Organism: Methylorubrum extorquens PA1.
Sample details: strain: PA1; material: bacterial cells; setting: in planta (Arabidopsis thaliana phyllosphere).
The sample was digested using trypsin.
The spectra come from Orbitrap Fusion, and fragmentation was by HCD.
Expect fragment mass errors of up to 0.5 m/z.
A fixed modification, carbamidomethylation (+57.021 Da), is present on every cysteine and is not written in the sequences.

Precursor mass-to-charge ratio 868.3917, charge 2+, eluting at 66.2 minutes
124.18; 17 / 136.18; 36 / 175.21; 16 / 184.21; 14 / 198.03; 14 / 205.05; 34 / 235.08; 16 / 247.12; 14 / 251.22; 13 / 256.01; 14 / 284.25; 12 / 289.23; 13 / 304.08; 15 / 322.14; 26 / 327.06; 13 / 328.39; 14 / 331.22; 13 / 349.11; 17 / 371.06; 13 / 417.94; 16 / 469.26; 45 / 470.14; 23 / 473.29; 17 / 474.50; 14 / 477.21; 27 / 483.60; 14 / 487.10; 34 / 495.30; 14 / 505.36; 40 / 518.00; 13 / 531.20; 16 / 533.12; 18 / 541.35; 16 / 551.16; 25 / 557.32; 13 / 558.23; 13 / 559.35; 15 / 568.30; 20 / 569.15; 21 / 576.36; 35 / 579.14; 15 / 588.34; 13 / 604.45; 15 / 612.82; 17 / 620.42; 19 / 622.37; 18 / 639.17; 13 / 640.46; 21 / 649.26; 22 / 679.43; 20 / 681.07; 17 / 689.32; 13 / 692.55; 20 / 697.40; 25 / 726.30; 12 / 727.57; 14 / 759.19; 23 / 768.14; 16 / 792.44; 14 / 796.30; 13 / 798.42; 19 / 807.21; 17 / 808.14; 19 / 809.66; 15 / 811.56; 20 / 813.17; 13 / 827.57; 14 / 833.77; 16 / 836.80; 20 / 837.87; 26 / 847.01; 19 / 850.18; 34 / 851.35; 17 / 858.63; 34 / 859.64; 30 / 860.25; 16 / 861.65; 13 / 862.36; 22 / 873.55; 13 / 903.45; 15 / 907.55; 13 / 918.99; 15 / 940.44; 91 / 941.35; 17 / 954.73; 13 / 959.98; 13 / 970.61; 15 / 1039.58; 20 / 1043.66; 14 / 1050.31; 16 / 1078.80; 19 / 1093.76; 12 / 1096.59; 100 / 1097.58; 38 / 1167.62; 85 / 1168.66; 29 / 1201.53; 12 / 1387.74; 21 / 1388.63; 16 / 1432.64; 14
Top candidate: GM(ox)GSGYAGVENEVFFR
Conf.: near certain
Modified residues: oxidation on M2
Elemental formula: C76H110N20O25S
Calculated monoisotopic mass: 1734.7672 Da
Matched intensity: 35%
Backbone bonds with an ion: 12 of 15
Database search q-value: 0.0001
Protein: NAD(P) transhydrogenase subunit beta (pntB, A0A1S1P869)
Protein positions: 430-445
Species: Methylorubrum extorquens
Order not fixed by the main ion series: G1-M2, G3-S4, G5-Y6
Assigned peaks:
mz,ion
175.21,y1
322.14,y2
469.26,y3
568.30,y4
697.40,y5
811.56,y6
940.44,y7
1039.58,y8
1096.59,y9
1167.62,y10
1387.74,y12
205.05,b2
349.11,b4
569.15,b6
796.30,b9
331.22,b4-H2O
551.16,b6-H2O
136.18,Y immonium
941.35,y7 isotope
1097.58,y9 isotope
1168.66,y10 isotope
1388.63,y12 isotope